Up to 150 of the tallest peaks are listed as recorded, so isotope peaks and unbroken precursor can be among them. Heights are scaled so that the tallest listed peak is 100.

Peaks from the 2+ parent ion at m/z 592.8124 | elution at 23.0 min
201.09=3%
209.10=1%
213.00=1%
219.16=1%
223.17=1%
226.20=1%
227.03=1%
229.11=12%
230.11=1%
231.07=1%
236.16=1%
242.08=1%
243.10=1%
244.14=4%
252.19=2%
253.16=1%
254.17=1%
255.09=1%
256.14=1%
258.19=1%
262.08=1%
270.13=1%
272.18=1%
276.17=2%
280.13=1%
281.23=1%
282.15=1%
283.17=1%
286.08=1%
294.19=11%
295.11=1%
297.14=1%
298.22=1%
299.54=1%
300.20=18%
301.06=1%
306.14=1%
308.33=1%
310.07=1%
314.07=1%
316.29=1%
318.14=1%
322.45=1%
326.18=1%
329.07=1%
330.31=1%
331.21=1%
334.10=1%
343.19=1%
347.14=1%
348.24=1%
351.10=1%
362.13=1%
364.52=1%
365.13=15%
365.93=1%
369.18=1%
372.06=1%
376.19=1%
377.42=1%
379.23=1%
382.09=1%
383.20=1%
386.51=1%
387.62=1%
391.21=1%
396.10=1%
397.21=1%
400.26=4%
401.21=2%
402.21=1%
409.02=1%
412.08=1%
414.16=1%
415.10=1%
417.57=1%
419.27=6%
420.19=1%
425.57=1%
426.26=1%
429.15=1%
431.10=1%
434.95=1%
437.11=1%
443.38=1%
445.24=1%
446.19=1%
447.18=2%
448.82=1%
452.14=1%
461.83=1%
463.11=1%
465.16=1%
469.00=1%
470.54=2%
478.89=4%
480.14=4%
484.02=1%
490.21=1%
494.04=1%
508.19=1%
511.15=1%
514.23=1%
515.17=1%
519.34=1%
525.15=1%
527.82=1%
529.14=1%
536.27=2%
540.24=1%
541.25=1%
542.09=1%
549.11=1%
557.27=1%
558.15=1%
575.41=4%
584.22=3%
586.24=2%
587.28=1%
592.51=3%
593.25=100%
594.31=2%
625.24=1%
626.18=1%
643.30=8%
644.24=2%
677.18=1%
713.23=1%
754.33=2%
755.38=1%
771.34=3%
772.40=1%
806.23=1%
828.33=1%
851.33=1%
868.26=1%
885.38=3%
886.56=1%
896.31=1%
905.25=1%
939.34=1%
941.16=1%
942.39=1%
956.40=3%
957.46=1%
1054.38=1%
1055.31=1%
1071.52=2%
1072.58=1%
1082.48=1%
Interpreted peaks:
y2+ +PK 244.14
y3+ +R 400.26
y4+ +W 586.24
y5+ +G 643.30
y6+ +Q 771.34
y7+ +N 885.38
y8+ +A 956.40
y8++ 478.89
y9+ +D 1071.52
y9++ 536.27
b2+ +LD 229.11
b3+ +A 300.20
b4+ +N 414.16
y3-NH3+ 383.20
y6-NH3+ 754.33
b3-H2O+ 282.15
b4-H2O+ 396.10
a2+ 201.09
a3+ 272.18
y4+ isotope 587.28
y5+ isotope 644.24
y6-NH3+ isotope 755.38
y6+ isotope 772.40
y7+ isotope 886.56
y8+ isotope 957.46
y9+ isotope 1072.58
Peptide call: LDANQGWRPK, probability 99%
Modifications: none | Molecular formula: C52H81N17O15 | Theoretical neutral mass: 1183.6098 Da | Error: +0.4 ppm | Bonds covered: 8 of 9 | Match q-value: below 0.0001 | Species: Bacillus subtilis

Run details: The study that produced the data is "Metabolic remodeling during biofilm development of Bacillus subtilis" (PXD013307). Biological source: Bacillus subtilis subsp. subtilis NCIB 3610 = ATCC 6051 = DSM 10. Cell pellets lysed in 6 M guanidine HCl with heating, methanol precipitation, reduction/alkylation (TCEP/CAA) in urea, overnight trypsin digestion, Strata-X desalting; peptides analysed by nanoLC-MS/MS on Orbitrap instruments. Sample conditions: strain: NCIB 3610; material: pellicle biofilm cells; time: 28 h. Proteolytic enzyme: trypsin. The technique used to fragment the peptides was HCD. Fragment m/z values are accurate only to about 0.5.